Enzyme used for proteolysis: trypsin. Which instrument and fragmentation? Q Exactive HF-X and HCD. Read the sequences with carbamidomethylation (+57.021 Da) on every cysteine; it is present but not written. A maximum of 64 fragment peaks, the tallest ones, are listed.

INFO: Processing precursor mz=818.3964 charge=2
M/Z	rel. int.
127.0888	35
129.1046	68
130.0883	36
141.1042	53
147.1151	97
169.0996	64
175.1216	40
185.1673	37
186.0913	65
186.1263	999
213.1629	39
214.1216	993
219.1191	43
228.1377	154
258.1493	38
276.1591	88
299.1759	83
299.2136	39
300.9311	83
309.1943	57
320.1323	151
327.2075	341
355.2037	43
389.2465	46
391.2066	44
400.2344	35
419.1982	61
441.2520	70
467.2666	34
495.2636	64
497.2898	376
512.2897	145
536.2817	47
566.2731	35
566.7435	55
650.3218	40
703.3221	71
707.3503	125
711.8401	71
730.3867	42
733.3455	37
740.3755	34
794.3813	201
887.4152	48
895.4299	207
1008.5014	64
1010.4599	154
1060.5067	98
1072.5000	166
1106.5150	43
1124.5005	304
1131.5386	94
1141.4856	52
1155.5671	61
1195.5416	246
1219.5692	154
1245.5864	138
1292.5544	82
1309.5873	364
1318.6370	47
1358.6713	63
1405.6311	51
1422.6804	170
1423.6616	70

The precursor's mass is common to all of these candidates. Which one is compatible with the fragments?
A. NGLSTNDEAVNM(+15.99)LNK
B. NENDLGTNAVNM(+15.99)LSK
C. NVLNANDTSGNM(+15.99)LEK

(C)
Counting the matched b and y ions gives 1 for A, 1 for B and 18 for C.

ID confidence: firm, 99%
Peaks accounted for:
186.13 a2
214.12 b2
1309.59 y12
327.21 b3
1124.50 y10
1195.54 y11
895.43 y8
794.38 y7
1422.68 y13
1010.46 y9
228.14 internal LN
512.29 b5
1245.59 y12-CH4SO
707.35 y6
1060.51 y10-CH4SO
147.12 y1
1131.54 y11-CH4SO
276.16 y2
299.18 internal LNA
1292.55 y12-NH3
703.32 y13-NH3^2
711.84 y13^2
441.25 b4
129.10 y1-H2O
186.09 internal NA
495.26 b5-NH3
1358.67 y13-CH4SO
309.19 b3-H2O
536.28 y4
389.25 y3
730.39 y7-CH4SO
650.32 y5
213.16 internal VL
299.21 a3
258.15 y2-H2O
185.17 internal VL-CO
130.09 y1-NH3
Likely co-fragmented peptide: TAM(+15.99)VFGQM(+15.99)NEPPGAR, 2+, precursor 819.39. Ions: y1 175.12, b3 320.13, y4 400.23, y5 497.29, b5 566.27, y7 740.38, y8 887.42, y10 1072.50, b10 1141.49, y11 1219.57, y12 1318.64